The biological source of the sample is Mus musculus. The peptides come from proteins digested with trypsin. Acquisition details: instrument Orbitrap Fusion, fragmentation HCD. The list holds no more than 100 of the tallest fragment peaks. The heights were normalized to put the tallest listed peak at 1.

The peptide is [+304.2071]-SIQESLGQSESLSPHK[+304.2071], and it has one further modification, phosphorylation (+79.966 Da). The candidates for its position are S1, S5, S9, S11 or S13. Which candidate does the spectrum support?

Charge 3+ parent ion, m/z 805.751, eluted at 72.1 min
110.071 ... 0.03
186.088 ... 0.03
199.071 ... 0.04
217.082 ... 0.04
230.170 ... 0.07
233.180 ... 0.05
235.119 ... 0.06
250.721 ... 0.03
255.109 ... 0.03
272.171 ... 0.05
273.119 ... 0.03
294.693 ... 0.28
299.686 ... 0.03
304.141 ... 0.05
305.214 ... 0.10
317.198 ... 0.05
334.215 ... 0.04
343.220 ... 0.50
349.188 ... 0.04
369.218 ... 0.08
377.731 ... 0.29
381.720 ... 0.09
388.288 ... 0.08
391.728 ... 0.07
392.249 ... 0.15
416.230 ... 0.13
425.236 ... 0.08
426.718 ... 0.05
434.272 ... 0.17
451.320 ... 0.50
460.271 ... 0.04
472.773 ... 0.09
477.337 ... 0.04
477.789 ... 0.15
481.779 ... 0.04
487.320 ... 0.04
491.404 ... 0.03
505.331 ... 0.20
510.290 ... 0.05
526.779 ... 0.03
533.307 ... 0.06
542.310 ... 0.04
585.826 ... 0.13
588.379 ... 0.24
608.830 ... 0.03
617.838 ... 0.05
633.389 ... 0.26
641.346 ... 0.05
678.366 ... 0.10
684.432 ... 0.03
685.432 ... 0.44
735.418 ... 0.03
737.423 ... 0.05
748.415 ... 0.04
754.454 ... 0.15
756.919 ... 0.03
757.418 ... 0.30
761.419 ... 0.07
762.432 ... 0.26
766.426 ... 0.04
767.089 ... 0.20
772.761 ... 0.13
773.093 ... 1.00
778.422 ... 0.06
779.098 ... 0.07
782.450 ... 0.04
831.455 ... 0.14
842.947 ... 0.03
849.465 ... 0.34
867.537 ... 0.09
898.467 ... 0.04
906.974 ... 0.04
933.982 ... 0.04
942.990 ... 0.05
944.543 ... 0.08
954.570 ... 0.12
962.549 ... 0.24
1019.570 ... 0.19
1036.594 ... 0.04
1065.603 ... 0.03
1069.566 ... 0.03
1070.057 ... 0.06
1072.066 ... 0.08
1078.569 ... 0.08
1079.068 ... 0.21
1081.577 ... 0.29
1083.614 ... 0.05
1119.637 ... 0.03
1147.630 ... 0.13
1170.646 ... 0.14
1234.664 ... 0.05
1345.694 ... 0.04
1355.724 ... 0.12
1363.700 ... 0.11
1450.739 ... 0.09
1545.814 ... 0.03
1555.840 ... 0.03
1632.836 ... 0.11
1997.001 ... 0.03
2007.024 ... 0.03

The position is S13, as in [+304.2071]-SIQESLGQSESLS[+79.9663]PHK[+304.2071]. y4 2+ at 426.718 and b11 at 1450.739 will fit S13 but will not fit S11. Checked against y4 2+ at 426.718, b10 at 1363.700 and b11 at 1450.739: S13 fits, no fit for S9. When tested against b5 at 849.465, b6 at 962.549 and b7 at 1019.570, the placement at S13 holds and the placement at S5 does not.

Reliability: almost certain
Fragment assignments: [(110.071, "immonium H"), (186.088, "int. GQ"), (199.071, "int. ES-H2O"), (217.082, "int. ES"), (235.119, "int. PH"), (255.109, "int. GQS-H2O"), (273.119, "int. GQS"), (294.693, "y2 2+"), (305.214, "whole tag"), (343.220, "y3 2+"), (377.731, "y4-H3PO4 2+"), (392.249, "b1"), (426.718, "y4 2+"), (434.272, "y5-H3PO4 2+"), (451.320, "y1"), (477.337, "a2"), (477.789, "y6-H3PO4 2+"), (487.320, "b2-H2O"), (505.331, "b2"), (526.779, "y6 2+"), (542.310, "y7-H3PO4 2+"), (585.826, "y8-H3PO4 2+"), (588.379, "y2"), (633.389, "b3"), (678.366, "y10-H3PO4 2+"), (685.432, "y3"), (754.454, "y4-H3PO4"), (762.432, "b4"), (773.093, "prec-H3PO4 3+"), (778.422, "y12-H3PO4 2+"), (831.455, "b5-H2O"), (842.947, "y13-H3PO4 2+"), (849.465, "b5"), (867.537, "y5-H3PO4"), (906.974, "y14-H3PO4 2+"), (933.982, "b15-H3PO4 2+"), (944.543, "b6-H2O"), (954.570, "y6-H3PO4"), (962.549, "b6"), (1019.570, "b7"), (1083.614, "y7-H3PO4"), (1119.637, "a8"), (1147.630, "b8"), (1170.646, "y8-H3PO4"), (1234.664, "b9"), (1345.694, "b10-H2O"), (1355.724, "y10-H3PO4"), (1363.700, "b10"), (1450.739, "b11"), (1545.814, "b12-H2O"), (1555.840, "y12-H3PO4"), (1632.836, "b13-H3PO4")]